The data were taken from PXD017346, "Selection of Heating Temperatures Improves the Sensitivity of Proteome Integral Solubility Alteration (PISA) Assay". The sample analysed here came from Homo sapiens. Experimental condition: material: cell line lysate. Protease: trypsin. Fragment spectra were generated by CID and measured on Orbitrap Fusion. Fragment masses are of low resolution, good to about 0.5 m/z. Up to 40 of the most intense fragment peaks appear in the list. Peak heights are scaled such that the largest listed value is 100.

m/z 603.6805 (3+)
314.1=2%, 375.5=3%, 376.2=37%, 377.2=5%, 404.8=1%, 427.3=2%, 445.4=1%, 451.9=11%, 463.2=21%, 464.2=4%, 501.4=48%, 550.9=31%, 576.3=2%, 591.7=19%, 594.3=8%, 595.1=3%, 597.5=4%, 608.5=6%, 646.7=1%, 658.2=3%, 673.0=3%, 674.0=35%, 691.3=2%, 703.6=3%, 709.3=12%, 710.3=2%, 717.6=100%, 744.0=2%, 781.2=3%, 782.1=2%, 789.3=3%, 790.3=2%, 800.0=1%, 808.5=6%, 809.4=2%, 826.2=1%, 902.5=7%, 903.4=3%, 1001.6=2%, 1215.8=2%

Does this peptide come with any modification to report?
Yes, a TMT 6/10/11-plex tag on the N-terminus and a TMT 6/10/11-plex tag on K12.

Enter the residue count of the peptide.
12 amino acid residues.

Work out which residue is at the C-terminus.
Lysine (K)

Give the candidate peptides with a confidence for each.
[+229.1629]-DTLVMLVVDMSK[+229.1629], 0.99

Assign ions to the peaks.
mz,ion
717.6,b11^2
501.4,b7^2
376.2,y1
674.0,b10^2
550.9,b8^2
463.2,y2
709.3,y4
451.9,b6^2
594.3,y3
902.5,b6
608.5,b9^2
808.5,y5
377.2,y1 13C
464.2,y2 13C
903.4,b6 13C
595.1,y3 13C
789.3,b5
658.2,b4
1001.6,b7
691.3,y4-H2O
1215.8,b9
809.4,y5 13C
710.3,y4 13C

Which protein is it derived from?
Cytoplasmic dynein 1 light intermediate chain 1 (DYNC1LI1, Q9Y6G9), residues 143 to 154.

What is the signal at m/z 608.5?
m/z 608.5 represents b9^2, namely the first 9 residues (DTLVMLVVD), charge 2+.

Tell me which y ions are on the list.
y1, y2, y3, y4 and y5.